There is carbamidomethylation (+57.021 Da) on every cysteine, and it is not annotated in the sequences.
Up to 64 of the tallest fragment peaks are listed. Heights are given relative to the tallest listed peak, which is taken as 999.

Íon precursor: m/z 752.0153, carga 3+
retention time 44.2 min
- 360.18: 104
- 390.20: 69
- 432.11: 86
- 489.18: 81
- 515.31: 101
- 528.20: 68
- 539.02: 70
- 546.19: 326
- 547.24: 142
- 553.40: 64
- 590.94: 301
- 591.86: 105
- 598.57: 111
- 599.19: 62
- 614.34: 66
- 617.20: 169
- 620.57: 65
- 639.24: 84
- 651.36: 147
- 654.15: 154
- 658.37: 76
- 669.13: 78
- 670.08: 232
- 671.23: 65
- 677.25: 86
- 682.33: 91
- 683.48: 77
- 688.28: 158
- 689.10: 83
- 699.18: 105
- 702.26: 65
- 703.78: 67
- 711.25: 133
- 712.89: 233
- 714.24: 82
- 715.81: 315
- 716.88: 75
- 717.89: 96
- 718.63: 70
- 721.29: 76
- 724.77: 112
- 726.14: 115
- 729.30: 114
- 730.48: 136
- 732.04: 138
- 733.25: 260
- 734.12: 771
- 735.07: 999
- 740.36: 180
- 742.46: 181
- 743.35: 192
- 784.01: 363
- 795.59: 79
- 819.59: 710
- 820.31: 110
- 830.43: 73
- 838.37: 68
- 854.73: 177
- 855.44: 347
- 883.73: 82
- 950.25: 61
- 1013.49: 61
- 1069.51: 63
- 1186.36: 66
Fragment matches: 360.18 [y3], 489.18 [y4], 528.20 [y5-H2O], 546.19 [y5], 547.24 [y5 isotope], 599.19 [y6-H2O], 617.20 [y6], 658.37 [b7], 677.25 [b16 2+], 688.28 [y7], 689.10 [y7 isotope], 699.18 [y16 2+], 703.78 [b17-H2O 2+], 711.25 [b8-H2O], 712.89 [b17 2+], 729.30 [b8], 735.07 [y17 2+], 784.01 [b19 2+], 819.59 [b20 2+], 830.43 [y9], 883.73 [b22 2+], 1013.49 [y24 2+], 1069.51 [y12]
Proposed peptides:
1. VEDGEGAAGAAADAPAAAAAAGEGQR [90%]
Mods: none
Calculated mass: 2253.0258 Da
Share of listed intensity explained: 43%
Cleavages seen: 13 of 25
Precursor neutral mass: 2253.024 Da

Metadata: Only two runs are present: one labelled as a control and one labelled 'PDSSalt', probably a salt treatment or a different sample type. enzyme=trypsin. Fragmented by CID. Fragment tolerance: 0.5 m/z.